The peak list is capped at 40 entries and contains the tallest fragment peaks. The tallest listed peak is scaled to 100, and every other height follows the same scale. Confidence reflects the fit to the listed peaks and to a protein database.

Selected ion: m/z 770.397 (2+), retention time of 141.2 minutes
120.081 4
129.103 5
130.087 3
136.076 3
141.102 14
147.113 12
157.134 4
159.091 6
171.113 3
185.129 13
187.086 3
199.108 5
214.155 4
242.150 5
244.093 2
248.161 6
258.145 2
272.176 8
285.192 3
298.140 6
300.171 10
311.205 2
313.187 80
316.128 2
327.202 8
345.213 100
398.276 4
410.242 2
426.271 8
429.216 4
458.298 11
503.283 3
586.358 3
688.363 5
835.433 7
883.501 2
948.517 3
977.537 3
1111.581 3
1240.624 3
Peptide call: IWEYIFGQDQLK
Match confidence: 0.99
Runners-up: none found
Elemental formula: C74H106N16O20 | Matched intensity: 21% | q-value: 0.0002 | Protein: Actin (arp-1, Q9NA98) | Residues: 88-99 | Neutral mass: 1538.779 Da | Order not fixed by the main ion series: I1-W2, G7-Q8, D9-L11
Peak assignments:
120.08 immonium F
129.10 y1-H2O
130.09 y1-NH3
136.08 immonium Y
147.11 y1
159.09 immonium W
272.18 a2
300.17 b2
429.22 b3
503.28 y4
688.36 y6
835.43 y7
948.52 y8
1111.58 y9
1240.62 y10

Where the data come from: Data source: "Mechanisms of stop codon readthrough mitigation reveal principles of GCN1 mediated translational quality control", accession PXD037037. Organisms in this study: Caenorhabditis elegans and Homo sapiens. Digestion was done with trypsin. Recorded with HCD fragmentation (instrument: Q Exactive HF).